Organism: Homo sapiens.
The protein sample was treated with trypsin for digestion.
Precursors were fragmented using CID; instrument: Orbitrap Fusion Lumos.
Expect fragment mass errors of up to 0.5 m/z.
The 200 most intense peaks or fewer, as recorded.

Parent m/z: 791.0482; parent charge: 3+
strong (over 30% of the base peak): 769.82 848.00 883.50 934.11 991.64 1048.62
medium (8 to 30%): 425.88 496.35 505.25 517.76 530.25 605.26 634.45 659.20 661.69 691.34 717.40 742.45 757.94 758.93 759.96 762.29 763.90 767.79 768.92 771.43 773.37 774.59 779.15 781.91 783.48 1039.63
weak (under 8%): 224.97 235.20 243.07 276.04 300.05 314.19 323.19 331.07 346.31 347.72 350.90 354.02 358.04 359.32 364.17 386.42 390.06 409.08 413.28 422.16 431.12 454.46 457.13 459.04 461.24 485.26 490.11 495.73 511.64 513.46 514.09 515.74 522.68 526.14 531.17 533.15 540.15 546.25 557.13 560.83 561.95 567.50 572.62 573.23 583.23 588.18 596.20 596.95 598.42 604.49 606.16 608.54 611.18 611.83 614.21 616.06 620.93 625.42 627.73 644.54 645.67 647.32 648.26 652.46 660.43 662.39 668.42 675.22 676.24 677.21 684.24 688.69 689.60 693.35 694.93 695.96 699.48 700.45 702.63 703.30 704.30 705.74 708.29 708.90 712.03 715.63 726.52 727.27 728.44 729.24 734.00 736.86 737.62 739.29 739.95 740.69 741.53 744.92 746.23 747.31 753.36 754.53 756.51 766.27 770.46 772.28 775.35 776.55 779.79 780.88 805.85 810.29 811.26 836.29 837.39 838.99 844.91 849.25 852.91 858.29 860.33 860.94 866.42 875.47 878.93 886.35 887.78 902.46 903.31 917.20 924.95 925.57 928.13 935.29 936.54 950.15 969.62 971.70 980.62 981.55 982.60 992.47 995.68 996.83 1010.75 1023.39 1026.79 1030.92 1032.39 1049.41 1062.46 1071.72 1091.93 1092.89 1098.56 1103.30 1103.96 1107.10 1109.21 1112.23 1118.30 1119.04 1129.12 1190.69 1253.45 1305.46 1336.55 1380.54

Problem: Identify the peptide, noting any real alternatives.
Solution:
1) M[Oxidation]QNDTAENETTEK[TMT6plex]EEK[TMT6plex]	confident

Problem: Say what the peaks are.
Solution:
ion	m/z
b_2	276.04
b_3	390.06
y_4^2	496.35
b_4 or y_2	505.25
y_3	634.45
b_6-H2O	659.20
y_8-H2O^2	717.40
y_15^3	742.45
y_9-H2O^2	774.59
y_9^2	783.48
y_10^2	848.00
y_11^2	883.50
b_14^2 or y_12^2	934.11
y_4	991.64
y_4+i	992.47
y_14-H2O^2	1039.63
y_14^2	1048.62
b_12	1380.54

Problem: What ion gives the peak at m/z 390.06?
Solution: For m/z 390.06, the assignment is b_3: the first 3 residues (MQN), charge 1+.